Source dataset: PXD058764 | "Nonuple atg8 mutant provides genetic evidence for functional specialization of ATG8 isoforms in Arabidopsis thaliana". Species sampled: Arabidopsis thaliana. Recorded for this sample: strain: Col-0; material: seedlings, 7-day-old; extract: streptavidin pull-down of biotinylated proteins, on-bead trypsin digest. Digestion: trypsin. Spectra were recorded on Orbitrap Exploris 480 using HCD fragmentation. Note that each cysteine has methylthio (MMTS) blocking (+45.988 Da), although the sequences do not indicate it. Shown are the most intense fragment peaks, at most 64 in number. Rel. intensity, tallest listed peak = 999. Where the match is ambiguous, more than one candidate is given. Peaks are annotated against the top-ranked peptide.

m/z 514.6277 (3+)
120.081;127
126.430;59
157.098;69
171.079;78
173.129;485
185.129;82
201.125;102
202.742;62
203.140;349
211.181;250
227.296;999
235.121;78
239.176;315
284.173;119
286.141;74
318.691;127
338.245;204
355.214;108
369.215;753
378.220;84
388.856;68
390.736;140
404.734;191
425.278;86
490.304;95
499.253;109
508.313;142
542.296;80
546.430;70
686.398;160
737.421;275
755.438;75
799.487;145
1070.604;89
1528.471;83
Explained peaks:
m/z 284.17: y2 +HK
m/z 355.21: y3 +A
m/z 686.40: y6 +FAL
m/z 799.49: y7 +I
m/z 1070.60: y10 +GDV
m/z 201.13: b2 +SL
m/z 173.13: a2
m/z 286.14: int LGD
m/z 120.08: Imm-F
Matches:
* SLSALGDVIFALAHK, 90%
PTMs: none
Formula: C71H116N18O20
Precursor mass error: -0.0 ppm
Cleavages seen: 6 of 14
Observed mass: 1540.861 Da
Order not fixed by the main ion series: S1-L2, S3-L5, G6-V8, F10-L12, H14-K15